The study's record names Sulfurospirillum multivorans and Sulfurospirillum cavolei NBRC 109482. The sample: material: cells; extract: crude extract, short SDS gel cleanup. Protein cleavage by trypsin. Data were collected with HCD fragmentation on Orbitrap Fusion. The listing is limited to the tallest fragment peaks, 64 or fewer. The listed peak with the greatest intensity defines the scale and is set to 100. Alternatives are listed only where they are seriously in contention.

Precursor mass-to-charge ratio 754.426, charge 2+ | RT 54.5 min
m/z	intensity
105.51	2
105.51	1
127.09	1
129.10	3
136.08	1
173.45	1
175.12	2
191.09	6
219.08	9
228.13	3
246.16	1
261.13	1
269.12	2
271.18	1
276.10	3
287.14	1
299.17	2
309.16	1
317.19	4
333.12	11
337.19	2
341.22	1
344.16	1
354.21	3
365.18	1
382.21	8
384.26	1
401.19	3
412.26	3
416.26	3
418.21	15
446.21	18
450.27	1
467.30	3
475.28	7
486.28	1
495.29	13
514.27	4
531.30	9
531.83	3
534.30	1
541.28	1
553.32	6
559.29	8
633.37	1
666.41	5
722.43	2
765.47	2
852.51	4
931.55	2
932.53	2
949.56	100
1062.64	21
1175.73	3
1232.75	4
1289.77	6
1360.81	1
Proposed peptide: M[+15.9949]AGGLLPSVIHVAAR - confident, 99%
Formula: C66H114N20O18S
Neutral mass: 1506.837 Da
Fragment assignments: y1 175.12; a2 191.09; b2 219.08; internal GGL 228.13; y2 246.16; b4-CH4SO 269.12; b3 276.10; internal AGGL 299.17; y3 317.19; b4 333.12; internal GGLL 341.22; b5-CH4SO 382.21; y4 416.26; a5 418.21; b5 446.21; y9++ 475.28; b6-CH4SO 495.29; a6 531.30; y10++ 531.83; internal PSVIH 534.30; b6-H2O 541.28; y5 553.32; b6 559.29; internal PSVIHV 633.37; y6 666.41; parent-CH4SO++ 722.43; y7 765.47; y8 852.51; y9-H2O 931.55; y9-NH3 932.53; y9 949.56; y10 1062.64; y11 1175.73; y12 1232.75; y13 1289.77; y14 1360.81